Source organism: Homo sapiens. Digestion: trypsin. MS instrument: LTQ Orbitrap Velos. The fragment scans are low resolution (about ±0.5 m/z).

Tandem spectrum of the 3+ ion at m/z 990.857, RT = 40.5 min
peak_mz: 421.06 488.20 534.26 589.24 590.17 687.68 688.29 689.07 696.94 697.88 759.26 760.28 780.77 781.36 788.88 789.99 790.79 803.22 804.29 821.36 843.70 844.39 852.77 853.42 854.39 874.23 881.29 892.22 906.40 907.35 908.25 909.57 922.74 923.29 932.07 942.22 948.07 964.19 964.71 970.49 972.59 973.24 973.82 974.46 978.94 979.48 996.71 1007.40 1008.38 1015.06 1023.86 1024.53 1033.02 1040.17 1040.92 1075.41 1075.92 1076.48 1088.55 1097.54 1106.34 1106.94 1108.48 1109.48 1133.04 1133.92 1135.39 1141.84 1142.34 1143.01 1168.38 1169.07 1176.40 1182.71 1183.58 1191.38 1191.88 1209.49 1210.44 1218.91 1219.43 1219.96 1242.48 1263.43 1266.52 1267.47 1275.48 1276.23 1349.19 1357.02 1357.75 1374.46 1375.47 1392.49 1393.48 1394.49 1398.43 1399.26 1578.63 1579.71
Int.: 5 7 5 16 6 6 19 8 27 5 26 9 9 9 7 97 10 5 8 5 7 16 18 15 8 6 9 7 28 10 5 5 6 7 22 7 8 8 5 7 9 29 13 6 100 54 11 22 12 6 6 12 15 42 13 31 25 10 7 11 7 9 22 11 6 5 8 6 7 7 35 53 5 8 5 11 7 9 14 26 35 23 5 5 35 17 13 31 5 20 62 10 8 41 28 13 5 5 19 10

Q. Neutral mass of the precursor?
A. 2969.549 Da, obtained as 3 × (m/z − 1.00728).

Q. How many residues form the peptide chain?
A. Peptide length = 26 residues.

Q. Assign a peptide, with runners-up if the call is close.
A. EKYLTWASRQEPSQGTTTFAVTSILR
Probability: 0.99

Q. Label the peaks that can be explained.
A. 488.20 y4, 589.24 y5, 688.29 y6, 759.26 y7, 906.40 y8, 1007.40 y9, 1108.48 y10, 1209.49 y11, 1266.52 y12, 1578.63 y15, 789.99 y15++, 996.71 y18++, 1040.17 y19++, 1075.41 y20++, 1169.07 y21++, 1219.43 y22++, 1275.48 y23++, 1357.02 y24++, 421.06 b3, 534.26 b4, 821.36 b6, 892.22 b7, 979.48 b8, 1135.39 b9, 1263.43 b10, 1392.49 b11, 696.94 b11++, 852.77 b14++, 881.29 b15++, 932.07 b16++, 1033.02 b18++, 1106.94 b19++, 1141.84 b20++, 1191.38 b21++, 803.22 b6-H2O, 804.29 b6-NH3, 874.23 b7-H2O, 1374.46 b11-H2O, 843.70 b14-H2O++, 922.74 b16-H2O++, 1023.86 b18-H2O++, 1097.54 b19-H2O++, 973.82 b17-NH3++ or b17-H2O++, 590.17 y5 13C, 760.28 y7 13C, 907.35 y8 13C, 1008.38 y9 13C, 1109.48 y10 13C, 1267.47 y12 13C, 1393.48 b11 13C, 1579.71 y15 13C

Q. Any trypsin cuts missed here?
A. 2 (after K2 and R9).

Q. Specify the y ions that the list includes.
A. y4, y5, y6, y7, y8, y9, y10, y11, y12, y15, y18, y19, y20, y21, y22, y23 and y24.